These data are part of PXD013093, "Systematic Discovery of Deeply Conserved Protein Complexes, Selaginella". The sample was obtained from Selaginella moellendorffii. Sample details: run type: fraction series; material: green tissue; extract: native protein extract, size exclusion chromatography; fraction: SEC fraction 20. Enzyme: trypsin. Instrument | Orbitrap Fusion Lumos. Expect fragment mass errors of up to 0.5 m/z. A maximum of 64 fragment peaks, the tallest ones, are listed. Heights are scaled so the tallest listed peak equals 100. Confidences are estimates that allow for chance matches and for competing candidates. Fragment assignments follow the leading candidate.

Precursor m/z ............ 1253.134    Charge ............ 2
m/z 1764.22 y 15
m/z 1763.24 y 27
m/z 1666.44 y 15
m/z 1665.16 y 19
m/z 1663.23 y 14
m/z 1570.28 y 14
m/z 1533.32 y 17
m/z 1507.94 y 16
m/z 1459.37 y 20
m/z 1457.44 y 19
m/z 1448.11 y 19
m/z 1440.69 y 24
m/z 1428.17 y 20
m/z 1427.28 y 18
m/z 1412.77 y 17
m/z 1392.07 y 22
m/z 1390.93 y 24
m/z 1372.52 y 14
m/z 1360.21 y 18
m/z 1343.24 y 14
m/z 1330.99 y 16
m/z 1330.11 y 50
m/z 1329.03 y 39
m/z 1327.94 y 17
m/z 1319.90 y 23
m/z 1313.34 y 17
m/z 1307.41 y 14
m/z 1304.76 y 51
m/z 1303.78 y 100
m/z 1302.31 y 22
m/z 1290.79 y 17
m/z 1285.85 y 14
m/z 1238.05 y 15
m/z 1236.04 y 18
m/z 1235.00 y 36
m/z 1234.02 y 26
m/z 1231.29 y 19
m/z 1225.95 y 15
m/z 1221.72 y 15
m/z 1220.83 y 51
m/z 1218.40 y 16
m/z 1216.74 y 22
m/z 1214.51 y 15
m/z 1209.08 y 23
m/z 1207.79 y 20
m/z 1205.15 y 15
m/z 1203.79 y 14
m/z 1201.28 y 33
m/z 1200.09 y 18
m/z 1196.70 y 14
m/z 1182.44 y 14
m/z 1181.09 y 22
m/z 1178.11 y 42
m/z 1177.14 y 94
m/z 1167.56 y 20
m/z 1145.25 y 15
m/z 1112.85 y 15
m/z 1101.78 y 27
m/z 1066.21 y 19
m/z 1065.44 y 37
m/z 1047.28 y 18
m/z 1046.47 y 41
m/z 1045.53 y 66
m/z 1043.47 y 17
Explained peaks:
- y11+, 1220.83
- y12+, 1319.90
- y16+, 1763.24
- b12+, 1285.85
- y11-NH3+, 1203.79
- y11+ M+1, 1221.72
- y16+ M+1, 1764.22
Match: ISMLQAVSDLQVGDEQETFGIPK (90%)
Modified residues: none | Monoisotopic mass: 2504.2469 Da | Matched intensity: 10% | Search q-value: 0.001 | Observed mass: 2504.253 Da | Residues whose order the peaks leave open: I1-V7, S8-Q11, G13-K23